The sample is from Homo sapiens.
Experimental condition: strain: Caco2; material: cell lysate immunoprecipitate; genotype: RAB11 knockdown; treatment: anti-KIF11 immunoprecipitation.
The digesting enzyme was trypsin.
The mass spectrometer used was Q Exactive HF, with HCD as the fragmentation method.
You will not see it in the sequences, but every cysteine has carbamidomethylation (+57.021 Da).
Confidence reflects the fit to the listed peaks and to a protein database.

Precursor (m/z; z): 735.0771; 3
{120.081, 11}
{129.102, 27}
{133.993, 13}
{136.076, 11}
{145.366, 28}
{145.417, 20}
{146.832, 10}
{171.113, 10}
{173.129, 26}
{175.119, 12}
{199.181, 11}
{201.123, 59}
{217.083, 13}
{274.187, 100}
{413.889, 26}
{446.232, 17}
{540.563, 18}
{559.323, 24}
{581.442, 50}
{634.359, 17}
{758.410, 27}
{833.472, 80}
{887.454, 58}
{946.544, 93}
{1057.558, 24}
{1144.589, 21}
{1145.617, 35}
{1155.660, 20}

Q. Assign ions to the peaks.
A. 274.187 y2 | 946.544 b9 | 833.472 b8 | 201.123 internal IS | 887.454 y8 | 758.410 y7 | 173.129 internal IS-CO | 559.323 y5 | 1057.558 y10 | 1144.589 y11 | 634.359 b6 | 446.232 y4 | 175.119 y1 | 171.113 internal GI

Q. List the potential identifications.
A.
- AQLAHIQALISGIEAQLGDVR (0.99)